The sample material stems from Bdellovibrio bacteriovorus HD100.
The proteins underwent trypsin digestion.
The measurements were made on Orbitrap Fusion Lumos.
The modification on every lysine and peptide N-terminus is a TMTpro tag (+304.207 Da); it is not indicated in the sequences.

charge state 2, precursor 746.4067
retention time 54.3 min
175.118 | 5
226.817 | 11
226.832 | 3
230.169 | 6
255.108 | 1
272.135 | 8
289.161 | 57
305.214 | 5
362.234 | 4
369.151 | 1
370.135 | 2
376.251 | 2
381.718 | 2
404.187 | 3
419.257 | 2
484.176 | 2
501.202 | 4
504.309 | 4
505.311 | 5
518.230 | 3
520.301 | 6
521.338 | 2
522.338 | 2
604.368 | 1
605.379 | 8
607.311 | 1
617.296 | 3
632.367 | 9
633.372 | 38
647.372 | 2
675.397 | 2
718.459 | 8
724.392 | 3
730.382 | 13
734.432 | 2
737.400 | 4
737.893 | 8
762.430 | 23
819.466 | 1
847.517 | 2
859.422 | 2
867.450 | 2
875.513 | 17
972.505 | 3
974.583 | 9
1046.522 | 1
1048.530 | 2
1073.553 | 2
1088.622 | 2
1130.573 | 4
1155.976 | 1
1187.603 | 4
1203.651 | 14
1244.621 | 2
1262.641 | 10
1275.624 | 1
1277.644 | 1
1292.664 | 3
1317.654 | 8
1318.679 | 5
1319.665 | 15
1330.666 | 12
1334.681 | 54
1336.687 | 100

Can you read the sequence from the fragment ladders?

Precursor m/z 746.4067, charge 2+, neutral mass 1490.799 Da.

y series, C-terminal end first, starting from the mass of water plus a proton (19.018):
y1 175.118: +156.100 = R
y2 289.161: +114.043 = N
y3 404.187: +115.026 = D
y4 518.230: +114.043 = N
y5 617.296: +99.066 = V
y6 730.382: +113.086 = L/I
y7 859.422: +129.040 = E
y8 972.505: +113.083 = L/I
y9 1073.553: +101.048 = T
y10 1130.573: +57.020 = G
Last y ion to whole peptide (MH+): 361.23 = G with the terminal +304.21

In the b series, reading runs from the N-terminus and begins at a proton (1.007):
b1 362.234: +361.227 = G with the terminal +304.21
b2 419.257: +57.023 = G
b3 520.301: +101.044 = T
b5 762.430: +242.129 = a gap that may be E + L/I (this step gives no order)
b6 875.513: +113.083 = L/I
b7 974.583: +99.070 = V
b8 1088.622: +114.039 = N
b9 1203.651: +115.029 = D
Between the last b ion and the whole peptide (MH+ - H2O): 270.14 = a gap that may be N + R (this step gives no order)

Assigned peptide GGTLELVNDNR, theoretical mass 1490.801 Da. The ladders do not distinguish L from I.

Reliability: high
Peak identities: 175.118 y1, 272.135 y2-NH3, 289.161 y2, 305.214 intact tag, 362.234 b1, 404.187 y3, 419.257 b2, 501.202 y4-NH3, 518.230 y4, 520.301 b3, 617.296 y5, 730.382 y6, 734.432 a5, 737.400 precursor-H2O^2+, 737.893 precursor-NH3^2+, 762.430 b5, 847.517 a6, 859.422 y7, 875.513 b6, 972.505 y8, 974.583 b7, 1073.553 y9, 1088.622 b8, 1130.573 y10, 1203.651 b9